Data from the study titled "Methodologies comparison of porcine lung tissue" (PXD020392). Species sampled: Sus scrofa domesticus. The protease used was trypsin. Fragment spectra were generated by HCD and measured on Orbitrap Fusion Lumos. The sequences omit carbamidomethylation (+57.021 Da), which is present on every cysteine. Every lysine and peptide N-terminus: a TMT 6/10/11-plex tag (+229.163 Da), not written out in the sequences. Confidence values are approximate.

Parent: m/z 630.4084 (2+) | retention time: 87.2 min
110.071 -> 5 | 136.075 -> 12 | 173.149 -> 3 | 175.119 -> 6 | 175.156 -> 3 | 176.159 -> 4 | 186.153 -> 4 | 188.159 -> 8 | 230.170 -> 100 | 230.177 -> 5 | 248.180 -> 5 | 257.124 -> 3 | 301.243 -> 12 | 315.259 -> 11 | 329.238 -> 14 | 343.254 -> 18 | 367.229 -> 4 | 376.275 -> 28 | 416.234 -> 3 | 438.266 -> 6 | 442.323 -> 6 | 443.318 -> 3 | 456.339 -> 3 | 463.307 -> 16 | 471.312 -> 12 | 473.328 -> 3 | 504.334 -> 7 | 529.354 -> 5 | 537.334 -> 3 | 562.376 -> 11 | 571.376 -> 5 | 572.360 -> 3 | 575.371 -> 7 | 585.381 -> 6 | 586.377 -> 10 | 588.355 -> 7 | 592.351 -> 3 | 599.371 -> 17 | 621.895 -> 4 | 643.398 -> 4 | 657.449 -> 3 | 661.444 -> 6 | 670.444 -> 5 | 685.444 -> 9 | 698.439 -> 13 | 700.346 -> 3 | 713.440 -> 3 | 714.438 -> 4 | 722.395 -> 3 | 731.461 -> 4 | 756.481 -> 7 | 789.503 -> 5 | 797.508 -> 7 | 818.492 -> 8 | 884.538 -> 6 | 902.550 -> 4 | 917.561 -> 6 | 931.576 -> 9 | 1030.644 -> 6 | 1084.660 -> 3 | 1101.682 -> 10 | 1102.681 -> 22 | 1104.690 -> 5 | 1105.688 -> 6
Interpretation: LQQVVSK
P(correct): 99%
Other candidates: none
Modifications: only the fixed ones | Formula: C51[13C]8H104N12[15N]2O15 | Cleavages seen: 6 of 6 | Order taken from the database: none
Fragment assignments:
  376.275 y1 +K
  463.307 y2 +S
  562.376 y3 +V
  661.444 y4 +V
  789.503 y5 +Q
  917.561 y6 +Q
  343.254 b1 +L
  471.312 b2 +Q
  599.371 b3 +Q
  698.439 b4 +V
  797.508 b5 +V
  884.538 b6 +S
  315.259 a1
  443.318 a2
  571.376 a3
  670.444 a4
  621.895 parent-NH3^2
  230.170 cleaved tag